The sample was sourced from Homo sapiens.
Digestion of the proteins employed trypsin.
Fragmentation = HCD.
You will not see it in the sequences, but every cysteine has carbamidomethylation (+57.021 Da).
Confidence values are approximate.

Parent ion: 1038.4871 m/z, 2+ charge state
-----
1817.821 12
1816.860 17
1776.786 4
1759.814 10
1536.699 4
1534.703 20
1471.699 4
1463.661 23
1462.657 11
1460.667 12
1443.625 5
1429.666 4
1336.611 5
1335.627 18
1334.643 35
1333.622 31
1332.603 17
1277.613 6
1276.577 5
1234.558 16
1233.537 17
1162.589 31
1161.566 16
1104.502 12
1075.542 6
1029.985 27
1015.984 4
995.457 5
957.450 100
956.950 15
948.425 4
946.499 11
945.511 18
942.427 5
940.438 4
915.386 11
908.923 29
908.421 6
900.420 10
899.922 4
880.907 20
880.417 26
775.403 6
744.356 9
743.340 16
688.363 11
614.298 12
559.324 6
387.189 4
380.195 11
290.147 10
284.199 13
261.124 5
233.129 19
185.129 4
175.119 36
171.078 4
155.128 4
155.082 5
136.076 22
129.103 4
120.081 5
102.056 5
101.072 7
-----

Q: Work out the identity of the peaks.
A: 175.119 = y1, 1333.622 = y13, 1029.985 = p-17^2+, 136.076 = Y immonium, 233.129 = a2, 945.511 = y9, 1161.566 = y11, 743.340 = b7, 956.950 = y19^2+, 614.298 = b6, 1462.657 = y14, 915.386 = b9, 380.195 = internal PGPQ, 688.363 = y6, 290.147 = y2, 101.072 = Q immonium, 559.324 = y5, 908.421 = y18^2+, 775.403 = y7, 102.056 = E immonium, 261.124 = b2, 899.922 = y18-17^2+, 948.425 = y19-17^2+, 387.189 = internal SEGL

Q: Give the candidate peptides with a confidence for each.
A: YPGPQAEGDSEGLSQ(+0.98)GLVDR
Confidence: secure
Alternatives: n/a

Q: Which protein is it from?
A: Chromogranin-A (CHGA, P10645), residues 194 to 213.

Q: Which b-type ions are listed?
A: b2, b6, b7 and b9.

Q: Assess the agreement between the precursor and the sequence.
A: The expected m/z is 1038.4794, making the error +7.4 ppm.

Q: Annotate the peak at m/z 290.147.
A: m/z 290.147 represents y2, namely the last 2 residues (DR), charge 1+.